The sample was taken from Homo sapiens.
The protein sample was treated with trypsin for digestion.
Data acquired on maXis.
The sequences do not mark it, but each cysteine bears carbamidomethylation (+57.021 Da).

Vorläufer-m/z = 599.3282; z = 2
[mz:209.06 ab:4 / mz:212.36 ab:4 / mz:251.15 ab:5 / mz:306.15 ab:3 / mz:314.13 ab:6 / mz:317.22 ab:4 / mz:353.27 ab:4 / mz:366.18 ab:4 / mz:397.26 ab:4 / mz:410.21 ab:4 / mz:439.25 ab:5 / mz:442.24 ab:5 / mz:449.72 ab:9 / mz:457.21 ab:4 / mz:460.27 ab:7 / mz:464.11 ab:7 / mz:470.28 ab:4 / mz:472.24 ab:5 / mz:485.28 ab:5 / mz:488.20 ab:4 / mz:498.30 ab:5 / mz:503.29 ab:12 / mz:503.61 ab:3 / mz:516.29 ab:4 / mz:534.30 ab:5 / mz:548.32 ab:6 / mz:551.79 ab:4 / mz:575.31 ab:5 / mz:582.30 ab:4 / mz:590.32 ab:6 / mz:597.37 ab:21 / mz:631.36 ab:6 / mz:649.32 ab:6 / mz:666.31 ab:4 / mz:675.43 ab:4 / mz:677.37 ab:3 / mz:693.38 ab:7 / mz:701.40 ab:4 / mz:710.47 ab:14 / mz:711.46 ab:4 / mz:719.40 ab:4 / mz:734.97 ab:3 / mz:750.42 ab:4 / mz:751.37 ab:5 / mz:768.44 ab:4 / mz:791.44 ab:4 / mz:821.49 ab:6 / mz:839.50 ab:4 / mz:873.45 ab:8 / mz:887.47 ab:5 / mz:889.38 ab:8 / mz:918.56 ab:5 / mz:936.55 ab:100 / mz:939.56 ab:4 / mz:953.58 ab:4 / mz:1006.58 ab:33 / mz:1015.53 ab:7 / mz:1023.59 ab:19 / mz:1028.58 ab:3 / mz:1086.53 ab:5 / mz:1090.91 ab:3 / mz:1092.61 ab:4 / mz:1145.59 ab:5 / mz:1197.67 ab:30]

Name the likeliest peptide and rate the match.
SSSPELVTHLK
Confidence in the match: very high

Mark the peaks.
ion	m/z
y3	397.26
y4	498.30
y5	597.37
y7	839.50
y8	936.55
y9	1023.59
b5	488.20
y7-H2O	821.49
y8-H2O	918.56
y8-NH3 2+	460.27
y9-NH3	1006.58
y9-H2O 2+	503.29
y10-H2O	1092.61
p-H2O 2+	590.32
int(HL)	251.15
int(PELVTH)	677.37

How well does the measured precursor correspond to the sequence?
The calculated value is m/z 599.3273, and the resulting error is +1.5 ppm.

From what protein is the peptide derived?
Rho GTPase-activating protein 1 (ARHGAP1, Q07960), residues 49 to 59.